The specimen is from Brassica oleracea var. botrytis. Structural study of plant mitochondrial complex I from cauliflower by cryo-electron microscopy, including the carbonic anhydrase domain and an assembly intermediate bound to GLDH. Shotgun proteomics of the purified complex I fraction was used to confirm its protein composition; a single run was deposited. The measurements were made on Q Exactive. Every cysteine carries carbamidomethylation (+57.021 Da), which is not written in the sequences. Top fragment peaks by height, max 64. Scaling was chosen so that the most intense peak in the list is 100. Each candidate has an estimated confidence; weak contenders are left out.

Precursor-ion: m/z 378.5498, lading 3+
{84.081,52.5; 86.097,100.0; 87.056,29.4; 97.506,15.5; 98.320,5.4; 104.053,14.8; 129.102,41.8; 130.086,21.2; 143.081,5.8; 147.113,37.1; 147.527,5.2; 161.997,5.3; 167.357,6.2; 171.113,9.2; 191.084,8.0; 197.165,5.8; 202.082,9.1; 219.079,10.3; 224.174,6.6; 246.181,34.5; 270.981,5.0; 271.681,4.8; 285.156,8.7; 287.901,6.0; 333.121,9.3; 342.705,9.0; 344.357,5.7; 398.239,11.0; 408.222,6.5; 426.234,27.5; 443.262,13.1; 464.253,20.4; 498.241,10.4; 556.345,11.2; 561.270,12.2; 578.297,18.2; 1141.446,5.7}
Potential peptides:
1. KISNINAM[Oxidation]VK: 0.99
Mods: oxidation on M8 | Molecular formula: C48H88N14O15S | Intensity explained: 78% | Cleavages seen: 5 of 9 | Measured neutral mass: 1132.628 Da | Residues the ladder does not order: K1-N4, A7-M8
Fragment assignments: 84.081 immonium K-NH3, 86.097 immonium L/I, 87.056 immonium N, 104.053 immonium M, 129.102 y1-H2O, 130.086 y1-NH3, 147.113 y1, 191.084 internal AM[Oxidation]-CO, 202.082 internal SN, 219.079 internal AM[Oxidation], 224.174 b2-H2O, 246.181 y2, 333.121 internal NAM[Oxidation], 426.234 b4-NH3, 443.262 b4, 464.253 y4, 556.345 b5, 561.270 y5-NH3, 578.297 y5